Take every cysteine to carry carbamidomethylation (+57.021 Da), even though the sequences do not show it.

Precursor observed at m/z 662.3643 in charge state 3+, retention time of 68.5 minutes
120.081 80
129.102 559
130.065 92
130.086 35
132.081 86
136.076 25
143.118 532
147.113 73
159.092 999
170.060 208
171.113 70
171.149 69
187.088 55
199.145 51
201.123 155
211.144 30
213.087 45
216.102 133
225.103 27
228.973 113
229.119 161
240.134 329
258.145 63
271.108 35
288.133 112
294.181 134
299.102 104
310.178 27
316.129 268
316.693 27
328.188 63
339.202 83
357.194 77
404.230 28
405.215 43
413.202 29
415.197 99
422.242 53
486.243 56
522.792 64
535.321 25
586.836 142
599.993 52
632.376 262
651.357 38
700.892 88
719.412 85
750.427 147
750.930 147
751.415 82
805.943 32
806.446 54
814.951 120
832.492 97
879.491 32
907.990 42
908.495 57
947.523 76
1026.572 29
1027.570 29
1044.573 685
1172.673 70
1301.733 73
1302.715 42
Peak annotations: none
Top hit: no peptide assigned
Neutral mass: 1984.071 Da

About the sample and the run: Conditions of this sample: organism: Metallosphaera javensis; material: whole cells; treatment: none (host monoculture). The peptides result from digestion with trypsin. Fragment spectra were generated by HCD and measured on Orbitrap Exploris 480.